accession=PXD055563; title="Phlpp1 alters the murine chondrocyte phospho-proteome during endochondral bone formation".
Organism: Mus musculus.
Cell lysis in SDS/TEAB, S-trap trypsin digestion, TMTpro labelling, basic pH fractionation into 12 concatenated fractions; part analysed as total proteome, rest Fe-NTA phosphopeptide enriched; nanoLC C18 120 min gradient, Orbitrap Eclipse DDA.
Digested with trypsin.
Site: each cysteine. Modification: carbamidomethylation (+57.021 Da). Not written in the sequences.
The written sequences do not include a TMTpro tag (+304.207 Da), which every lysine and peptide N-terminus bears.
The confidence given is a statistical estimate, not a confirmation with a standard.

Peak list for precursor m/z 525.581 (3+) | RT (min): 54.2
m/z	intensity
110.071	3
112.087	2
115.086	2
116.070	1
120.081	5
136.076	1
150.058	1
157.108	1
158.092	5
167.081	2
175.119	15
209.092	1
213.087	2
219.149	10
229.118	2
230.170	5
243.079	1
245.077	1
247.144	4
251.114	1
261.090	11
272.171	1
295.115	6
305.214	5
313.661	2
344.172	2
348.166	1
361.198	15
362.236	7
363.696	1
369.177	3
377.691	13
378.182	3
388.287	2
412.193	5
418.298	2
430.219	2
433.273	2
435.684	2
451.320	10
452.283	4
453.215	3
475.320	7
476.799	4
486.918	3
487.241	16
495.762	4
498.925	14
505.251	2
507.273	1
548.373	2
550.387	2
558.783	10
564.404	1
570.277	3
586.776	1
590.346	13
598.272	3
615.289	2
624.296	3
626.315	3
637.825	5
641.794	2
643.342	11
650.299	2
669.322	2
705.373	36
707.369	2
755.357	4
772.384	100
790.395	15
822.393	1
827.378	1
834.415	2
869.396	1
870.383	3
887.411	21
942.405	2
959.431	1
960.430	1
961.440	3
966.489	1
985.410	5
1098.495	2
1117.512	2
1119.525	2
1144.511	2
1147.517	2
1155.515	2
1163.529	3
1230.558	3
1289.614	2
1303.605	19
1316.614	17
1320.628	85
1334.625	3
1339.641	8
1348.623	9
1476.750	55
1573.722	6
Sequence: GLDDERGS[+79.9663]WR (99%)
PTMs: phosphorylation on S8; Theoretical neutral mass: 1573.7211 Da; Explained intensity: 39%; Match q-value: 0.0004; Protein's organism: Mus musculus; Order not shown by the fragments: G7-S8
Identified fragments:
Imm-R-NH3: 112.087
y1-H2O: 157.108
y1-NH3: 158.092
y1: 175.119
tag ion: 305.214
y2-NH3: 344.172
y2: 361.198
b1: 362.236
y3-H3PO4: 430.219
y6²⁺: 435.684
b2: 475.320
y4-H3PO4: 487.241
b6²⁺: 495.762
b8-H3PO4²⁺: 558.783
b3: 590.346
y5-H3PO4: 643.342
b4: 705.373
y6-H3PO4: 772.384
b5: 834.415
y7-H3PO4: 887.411